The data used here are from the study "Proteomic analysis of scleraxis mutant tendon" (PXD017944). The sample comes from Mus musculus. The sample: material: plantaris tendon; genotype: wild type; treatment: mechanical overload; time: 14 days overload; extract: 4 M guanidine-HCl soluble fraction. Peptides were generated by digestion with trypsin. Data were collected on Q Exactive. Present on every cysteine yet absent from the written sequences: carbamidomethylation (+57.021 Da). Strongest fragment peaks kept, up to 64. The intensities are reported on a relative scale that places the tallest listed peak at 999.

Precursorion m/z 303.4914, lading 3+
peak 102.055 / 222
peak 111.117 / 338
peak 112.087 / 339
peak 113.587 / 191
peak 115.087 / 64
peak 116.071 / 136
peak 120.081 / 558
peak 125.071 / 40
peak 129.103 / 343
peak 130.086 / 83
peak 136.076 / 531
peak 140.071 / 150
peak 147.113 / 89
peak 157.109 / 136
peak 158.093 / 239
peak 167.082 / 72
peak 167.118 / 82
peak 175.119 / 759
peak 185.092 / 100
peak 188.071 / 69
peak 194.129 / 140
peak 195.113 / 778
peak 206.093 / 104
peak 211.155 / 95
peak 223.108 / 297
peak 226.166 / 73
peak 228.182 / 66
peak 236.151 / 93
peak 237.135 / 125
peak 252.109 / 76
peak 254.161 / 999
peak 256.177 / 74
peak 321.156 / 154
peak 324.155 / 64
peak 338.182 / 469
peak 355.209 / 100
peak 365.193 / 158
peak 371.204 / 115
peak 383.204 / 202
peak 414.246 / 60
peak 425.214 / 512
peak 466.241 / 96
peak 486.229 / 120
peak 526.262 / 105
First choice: RPETSYR (near certain, 99%)
Explained intensity: 55%
Cleavages seen: 5 of 6
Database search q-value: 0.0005
Species: Mus musculus
Neutral mass: 907.452 Da
Fragment ions: 102.055 Imm-E; 112.087 Imm-R-NH3; 136.076 Imm-Y; 157.109 y1-H2O; 158.093 y1-NH3; 175.119 y1; 226.166 a2; 236.151 b2-H2O; 237.135 b2-NH3; 254.161 b2; 321.156 y2-NH3; 338.182 y2; 355.209 a3; 365.193 b3-H2O; 383.204 b3; 425.214 y3; 466.241 b4-H2O; 526.262 y4